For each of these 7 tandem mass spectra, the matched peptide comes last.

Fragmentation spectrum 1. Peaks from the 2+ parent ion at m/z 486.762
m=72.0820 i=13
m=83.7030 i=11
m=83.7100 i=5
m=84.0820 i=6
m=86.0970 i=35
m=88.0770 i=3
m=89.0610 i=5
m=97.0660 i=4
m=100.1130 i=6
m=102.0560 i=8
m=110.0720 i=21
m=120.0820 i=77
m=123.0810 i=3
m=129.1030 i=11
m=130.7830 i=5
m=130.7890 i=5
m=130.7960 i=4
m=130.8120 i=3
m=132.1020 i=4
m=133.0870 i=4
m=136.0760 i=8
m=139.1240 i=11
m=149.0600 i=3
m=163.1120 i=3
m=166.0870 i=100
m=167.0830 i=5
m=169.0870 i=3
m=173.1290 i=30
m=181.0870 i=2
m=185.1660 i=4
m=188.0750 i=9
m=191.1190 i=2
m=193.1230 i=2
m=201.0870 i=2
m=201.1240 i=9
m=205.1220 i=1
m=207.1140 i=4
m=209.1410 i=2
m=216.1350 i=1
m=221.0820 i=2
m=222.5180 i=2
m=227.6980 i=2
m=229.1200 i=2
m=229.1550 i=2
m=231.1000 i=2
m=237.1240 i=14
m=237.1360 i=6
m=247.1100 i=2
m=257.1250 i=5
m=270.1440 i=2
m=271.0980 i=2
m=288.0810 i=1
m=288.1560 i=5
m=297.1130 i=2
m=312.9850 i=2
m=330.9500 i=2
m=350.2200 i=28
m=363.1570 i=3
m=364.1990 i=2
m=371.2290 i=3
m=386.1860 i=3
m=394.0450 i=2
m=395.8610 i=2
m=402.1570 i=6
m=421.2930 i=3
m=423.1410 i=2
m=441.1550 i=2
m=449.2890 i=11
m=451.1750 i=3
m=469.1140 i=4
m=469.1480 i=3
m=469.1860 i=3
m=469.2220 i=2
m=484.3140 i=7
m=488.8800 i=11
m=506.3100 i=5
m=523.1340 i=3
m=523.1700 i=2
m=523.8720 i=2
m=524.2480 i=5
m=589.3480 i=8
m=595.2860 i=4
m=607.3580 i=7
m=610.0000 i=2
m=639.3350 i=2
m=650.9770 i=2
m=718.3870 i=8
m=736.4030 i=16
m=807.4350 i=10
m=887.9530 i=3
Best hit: LVHVGTEAF
Probability: 0.99
Peak identities:
  166.09 y1
  120.08 F immonium
  86.10 L/I immonium
  350.22 b3
  110.07 H immonium
  736.40 b7
  237.12 y2
  72.08 V immonium
  449.29 b4
  807.44 b8
  718.39 b7-H2O
  589.35 b6-H2O
  102.06 E immonium
  607.36 b6
  237.14 VH internal
  506.31 b5
  185.17 a2
  421.29 a4
  209.14 VH-CO internal
  201.09 EA internal
  231.10 TE internal

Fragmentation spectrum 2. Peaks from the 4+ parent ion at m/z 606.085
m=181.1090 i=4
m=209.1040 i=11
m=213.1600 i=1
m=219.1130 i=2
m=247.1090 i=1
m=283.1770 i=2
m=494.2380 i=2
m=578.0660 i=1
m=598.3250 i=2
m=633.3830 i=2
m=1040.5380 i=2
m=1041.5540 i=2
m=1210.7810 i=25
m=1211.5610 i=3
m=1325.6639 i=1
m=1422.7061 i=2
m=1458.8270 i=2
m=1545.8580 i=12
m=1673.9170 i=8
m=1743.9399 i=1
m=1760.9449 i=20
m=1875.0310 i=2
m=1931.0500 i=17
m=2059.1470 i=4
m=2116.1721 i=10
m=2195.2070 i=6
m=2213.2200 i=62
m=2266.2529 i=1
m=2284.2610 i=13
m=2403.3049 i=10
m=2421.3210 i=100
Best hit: HAPGKGLSQSALPYRRSVPTWL
Probability: 0.90
Peak identities:
  2421.32 precursor
  2213.22 y20
  1760.94 y15
  1931.05 y17
  2284.26 y21
  1545.86 y13
  209.10 b2
  2116.17 y19
  1673.92 y14
  2195.21 y20-H2O
  181.11 a2
  2059.15 y18
  283.18 PGK internal
  1458.83 y12
  2266.25 y21-H2O

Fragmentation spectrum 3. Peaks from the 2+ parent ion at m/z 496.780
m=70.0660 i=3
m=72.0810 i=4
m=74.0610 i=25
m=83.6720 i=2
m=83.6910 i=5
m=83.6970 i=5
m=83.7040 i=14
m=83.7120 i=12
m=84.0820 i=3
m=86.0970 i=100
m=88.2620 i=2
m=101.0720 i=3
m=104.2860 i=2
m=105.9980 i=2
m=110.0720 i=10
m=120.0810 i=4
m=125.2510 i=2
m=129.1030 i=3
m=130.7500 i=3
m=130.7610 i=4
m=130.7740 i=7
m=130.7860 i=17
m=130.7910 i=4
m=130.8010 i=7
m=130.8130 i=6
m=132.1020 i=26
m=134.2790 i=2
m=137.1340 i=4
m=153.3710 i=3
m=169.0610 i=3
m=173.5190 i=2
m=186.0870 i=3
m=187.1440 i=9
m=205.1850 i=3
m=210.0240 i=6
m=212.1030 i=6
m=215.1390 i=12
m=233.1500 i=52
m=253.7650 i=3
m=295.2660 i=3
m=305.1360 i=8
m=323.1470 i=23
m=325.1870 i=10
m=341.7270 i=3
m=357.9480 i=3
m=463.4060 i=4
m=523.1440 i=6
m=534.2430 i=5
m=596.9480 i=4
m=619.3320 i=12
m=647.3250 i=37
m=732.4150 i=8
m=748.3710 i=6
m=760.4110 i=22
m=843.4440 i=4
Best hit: GQHPNIITL
Probability: 0.99
Peak identities:
  86.10 L/I immonium
  233.15 y2
  647.33 b6
  132.10 y1
  74.06 T immonium
  323.15 b3
  760.41 b7
  215.14 y2-H2O
  619.33 a6
  325.19 PNI internal
  110.07 H immonium
  732.42 a7
  305.14 b3-H2O
  212.10 PN internal
  534.24 b5
  843.44 b8-H2O
  70.07 P immonium
  169.06 b2-NH3
  186.09 b2
  101.07 Q immonium

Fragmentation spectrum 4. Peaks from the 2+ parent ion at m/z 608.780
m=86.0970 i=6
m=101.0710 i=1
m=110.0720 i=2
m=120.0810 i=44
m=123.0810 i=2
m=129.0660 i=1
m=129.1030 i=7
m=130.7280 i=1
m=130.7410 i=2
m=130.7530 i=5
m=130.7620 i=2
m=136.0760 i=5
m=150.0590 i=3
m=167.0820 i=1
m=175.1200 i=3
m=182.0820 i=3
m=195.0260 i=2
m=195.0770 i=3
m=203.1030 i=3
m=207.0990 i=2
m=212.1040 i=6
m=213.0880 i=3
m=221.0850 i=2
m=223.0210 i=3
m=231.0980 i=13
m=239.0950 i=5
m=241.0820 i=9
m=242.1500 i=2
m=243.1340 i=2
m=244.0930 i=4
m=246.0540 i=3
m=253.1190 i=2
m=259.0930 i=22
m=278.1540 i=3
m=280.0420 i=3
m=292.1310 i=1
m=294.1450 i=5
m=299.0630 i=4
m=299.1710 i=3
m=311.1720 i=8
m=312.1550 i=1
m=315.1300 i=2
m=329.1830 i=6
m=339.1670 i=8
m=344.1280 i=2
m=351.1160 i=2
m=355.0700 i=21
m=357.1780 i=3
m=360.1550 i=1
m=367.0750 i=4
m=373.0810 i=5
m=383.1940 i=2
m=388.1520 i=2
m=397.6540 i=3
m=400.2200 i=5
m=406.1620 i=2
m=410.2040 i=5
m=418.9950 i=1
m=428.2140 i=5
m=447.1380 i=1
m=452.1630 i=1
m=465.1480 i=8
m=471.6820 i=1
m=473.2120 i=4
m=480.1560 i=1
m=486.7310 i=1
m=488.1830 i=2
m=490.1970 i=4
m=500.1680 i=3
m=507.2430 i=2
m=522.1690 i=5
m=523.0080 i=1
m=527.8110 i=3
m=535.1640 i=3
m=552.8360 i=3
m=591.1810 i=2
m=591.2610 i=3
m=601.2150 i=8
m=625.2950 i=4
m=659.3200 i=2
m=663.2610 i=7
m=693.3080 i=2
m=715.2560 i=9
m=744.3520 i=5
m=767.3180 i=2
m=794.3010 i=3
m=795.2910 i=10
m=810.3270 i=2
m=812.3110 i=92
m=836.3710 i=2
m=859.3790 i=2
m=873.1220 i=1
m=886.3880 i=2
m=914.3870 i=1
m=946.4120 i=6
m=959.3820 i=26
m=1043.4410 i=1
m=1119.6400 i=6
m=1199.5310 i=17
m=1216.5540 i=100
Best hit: NRSDYMFQR
Probability: 0.90
Peak identities:
  1216.55 precursor
  120.08 F immonium
  946.41 y7
  136.08 Y immonium
  744.35 y5
  473.21 b4
  175.12 y1
  859.38 y6
  767.32 b6
  886.39 a7
  101.07 Q immonium
  914.39 b7

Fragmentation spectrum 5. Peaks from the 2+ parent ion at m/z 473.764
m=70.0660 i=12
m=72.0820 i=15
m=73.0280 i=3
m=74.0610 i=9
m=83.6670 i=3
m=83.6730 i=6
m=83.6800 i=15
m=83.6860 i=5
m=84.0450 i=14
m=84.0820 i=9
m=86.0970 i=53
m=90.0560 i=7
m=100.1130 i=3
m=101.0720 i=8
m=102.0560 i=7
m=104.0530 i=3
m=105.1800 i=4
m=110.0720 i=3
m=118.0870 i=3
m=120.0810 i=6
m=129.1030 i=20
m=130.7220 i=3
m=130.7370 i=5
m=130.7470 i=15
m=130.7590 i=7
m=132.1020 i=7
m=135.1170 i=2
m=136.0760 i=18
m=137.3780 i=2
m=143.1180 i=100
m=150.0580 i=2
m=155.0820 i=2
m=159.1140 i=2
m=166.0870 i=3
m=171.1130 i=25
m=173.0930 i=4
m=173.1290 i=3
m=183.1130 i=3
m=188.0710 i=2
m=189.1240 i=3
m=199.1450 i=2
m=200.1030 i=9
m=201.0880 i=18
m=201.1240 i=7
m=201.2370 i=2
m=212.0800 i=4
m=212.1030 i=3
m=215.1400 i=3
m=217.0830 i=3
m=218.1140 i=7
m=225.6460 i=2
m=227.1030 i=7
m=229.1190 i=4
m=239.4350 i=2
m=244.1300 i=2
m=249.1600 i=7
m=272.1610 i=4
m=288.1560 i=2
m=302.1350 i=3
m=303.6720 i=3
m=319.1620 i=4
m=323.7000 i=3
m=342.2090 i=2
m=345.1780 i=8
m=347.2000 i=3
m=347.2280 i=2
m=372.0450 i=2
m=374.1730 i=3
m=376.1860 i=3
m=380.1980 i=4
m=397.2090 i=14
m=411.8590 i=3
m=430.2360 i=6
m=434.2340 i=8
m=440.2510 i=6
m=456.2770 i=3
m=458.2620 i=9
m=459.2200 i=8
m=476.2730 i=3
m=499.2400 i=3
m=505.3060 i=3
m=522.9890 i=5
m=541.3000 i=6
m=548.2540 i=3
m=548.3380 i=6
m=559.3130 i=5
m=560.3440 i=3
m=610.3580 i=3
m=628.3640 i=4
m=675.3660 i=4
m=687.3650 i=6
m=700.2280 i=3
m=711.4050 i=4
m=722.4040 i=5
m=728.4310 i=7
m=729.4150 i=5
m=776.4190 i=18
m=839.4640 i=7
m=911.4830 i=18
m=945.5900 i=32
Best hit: GLTDKLTQA
Probability: 0.99
Peak identities:
  143.12 a2
  86.10 L/I immonium
  171.11 b2
  776.42 y7
  201.09 y2-NH3
  84.05 Q-NH3 immonium
  458.26 LTDK internal
  74.06 T immonium
  200.10 y2-H2O
  84.08 K-NH3 immonium
  101.07 Q immonium
  345.18 TDK internal
  839.46 b8-H2O
  90.06 y1
  218.11 y2
  729.42 b7
  272.16 b3
  675.37 y6
  319.16 y3
  711.41 b7-H2O
  628.36 b6
  380.20 y7-NH3++
  610.36 b6-H2O
  560.34 y5
  302.14 y3-NH3

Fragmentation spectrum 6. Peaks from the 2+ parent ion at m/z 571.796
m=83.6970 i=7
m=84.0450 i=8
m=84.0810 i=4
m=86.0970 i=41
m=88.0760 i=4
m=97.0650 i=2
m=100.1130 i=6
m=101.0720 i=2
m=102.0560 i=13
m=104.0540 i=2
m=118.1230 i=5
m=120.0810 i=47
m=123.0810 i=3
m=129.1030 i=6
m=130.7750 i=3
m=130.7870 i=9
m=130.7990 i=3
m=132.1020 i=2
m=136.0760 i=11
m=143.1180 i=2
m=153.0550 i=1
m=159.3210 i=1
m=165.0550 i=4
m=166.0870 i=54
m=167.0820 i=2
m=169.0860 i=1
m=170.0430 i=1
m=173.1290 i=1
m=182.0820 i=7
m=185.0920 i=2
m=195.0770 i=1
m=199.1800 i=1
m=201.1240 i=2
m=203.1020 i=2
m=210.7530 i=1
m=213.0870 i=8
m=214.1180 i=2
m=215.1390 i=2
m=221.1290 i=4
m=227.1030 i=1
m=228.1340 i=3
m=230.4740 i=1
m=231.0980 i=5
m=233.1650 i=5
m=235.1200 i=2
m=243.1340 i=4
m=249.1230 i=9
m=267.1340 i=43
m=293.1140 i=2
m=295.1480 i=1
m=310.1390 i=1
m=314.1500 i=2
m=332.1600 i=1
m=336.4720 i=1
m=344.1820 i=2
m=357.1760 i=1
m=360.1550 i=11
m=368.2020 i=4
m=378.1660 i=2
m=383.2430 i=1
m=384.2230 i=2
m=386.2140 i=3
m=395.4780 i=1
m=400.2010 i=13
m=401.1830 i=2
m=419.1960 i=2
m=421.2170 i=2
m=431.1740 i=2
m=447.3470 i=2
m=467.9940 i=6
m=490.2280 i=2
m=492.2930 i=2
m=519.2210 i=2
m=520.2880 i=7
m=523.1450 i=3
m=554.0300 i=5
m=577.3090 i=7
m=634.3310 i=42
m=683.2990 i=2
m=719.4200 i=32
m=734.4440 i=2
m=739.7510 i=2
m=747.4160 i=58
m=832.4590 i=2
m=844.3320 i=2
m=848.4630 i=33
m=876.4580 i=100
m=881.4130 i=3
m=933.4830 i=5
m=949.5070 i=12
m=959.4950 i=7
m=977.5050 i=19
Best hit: RYTVGGLETF
Probability: 0.99
Peak identities:
  876.46 b8
  747.42 b7
  166.09 y1
  120.08 F immonium
  267.13 y2
  634.33 b6
  86.10 L/I immonium
  848.46 a8
  719.42 a7
  977.51 b9
  102.06 E immonium
  949.51 a9
  136.08 Y immonium
  249.12 y2-H2O
  84.05 E-H2O immonium
  213.09 ET-H2O internal
  959.50 b9-H2O
  520.29 b4
  577.31 b5
  231.10 ET internal
  243.13 LE internal
  228.13 GGL internal
  492.29 a4
  203.10 ET-CO internal
  421.22 b3
  215.14 LE-CO internal
  378.17 y3-H2O
  344.18 LET internal
  214.12 VGG internal
  201.12 TV internal
  173.13 TV-CO internal
  357.18 GGLE internal

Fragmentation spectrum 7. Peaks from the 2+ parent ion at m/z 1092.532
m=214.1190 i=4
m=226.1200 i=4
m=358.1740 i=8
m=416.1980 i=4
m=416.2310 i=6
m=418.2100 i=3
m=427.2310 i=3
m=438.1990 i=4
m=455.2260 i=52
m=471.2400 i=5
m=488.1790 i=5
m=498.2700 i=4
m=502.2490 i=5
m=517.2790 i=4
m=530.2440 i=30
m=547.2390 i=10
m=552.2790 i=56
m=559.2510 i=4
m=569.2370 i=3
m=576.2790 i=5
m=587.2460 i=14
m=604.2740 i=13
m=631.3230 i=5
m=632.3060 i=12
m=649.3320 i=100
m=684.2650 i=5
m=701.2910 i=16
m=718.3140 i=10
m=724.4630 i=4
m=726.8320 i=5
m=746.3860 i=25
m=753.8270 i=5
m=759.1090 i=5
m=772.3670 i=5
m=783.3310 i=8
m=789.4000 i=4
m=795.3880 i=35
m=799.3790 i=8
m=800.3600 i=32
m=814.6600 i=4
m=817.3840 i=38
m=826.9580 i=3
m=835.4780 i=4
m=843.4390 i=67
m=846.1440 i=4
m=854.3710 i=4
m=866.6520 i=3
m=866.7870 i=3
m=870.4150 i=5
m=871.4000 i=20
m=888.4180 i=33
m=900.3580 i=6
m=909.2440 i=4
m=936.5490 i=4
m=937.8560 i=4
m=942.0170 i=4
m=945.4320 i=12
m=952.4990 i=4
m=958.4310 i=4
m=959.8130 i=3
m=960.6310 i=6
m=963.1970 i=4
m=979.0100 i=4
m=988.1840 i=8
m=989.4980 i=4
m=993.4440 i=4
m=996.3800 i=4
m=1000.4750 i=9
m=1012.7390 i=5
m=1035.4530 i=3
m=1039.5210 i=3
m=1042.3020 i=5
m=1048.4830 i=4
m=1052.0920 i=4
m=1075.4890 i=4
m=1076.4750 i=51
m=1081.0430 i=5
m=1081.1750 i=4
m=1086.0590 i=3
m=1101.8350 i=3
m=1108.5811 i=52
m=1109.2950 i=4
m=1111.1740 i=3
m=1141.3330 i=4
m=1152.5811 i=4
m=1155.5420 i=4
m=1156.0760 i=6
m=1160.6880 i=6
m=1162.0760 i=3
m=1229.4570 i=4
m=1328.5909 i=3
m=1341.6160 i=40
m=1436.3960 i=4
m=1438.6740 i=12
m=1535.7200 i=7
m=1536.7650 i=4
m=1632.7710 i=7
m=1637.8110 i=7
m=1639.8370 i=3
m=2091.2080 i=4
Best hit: MGVAGMPPFGMPPAPPPPPPQN
Probability: 0.90
Peak identities:
  649.33 y6
  843.44 y8
  552.28 y5
  455.23 y4
  1108.58 y11
  1076.48 b11
  1341.62 b14
  888.42 b9
  530.24 PPFGM internal
  746.39 y7
  632.31 y6-NH3
  945.43 b10
  1438.67 b15
  547.24 b6
  358.17 y3
  1632.77 b17
  1637.81 y16
  1535.72 b16
  1048.48 a11
  438.20 y4-NH3
  226.12 PQ internal
  416.20 b5
  517.28 PPPPQ internal

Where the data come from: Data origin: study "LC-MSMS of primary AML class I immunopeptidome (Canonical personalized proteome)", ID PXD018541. Organism(s): Homo sapiens. The study sought tumor-specific antigens for an anti-leukemia vaccine by deep profiling of MHC class I-presented peptides from primary acute myeloid leukemia samples of 19 patients. Immunopeptidomes were searched against personalized canonical proteomes derived from each patient's RNA sequencing. One patient sample was expanded as a xenograft tumor in immunodeficient mice. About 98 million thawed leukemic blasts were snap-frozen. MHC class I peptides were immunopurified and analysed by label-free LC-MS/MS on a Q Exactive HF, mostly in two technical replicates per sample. The peptides under study were measured in the absence of a protease digestion step. Analysis was carried out on Q Exactive HF.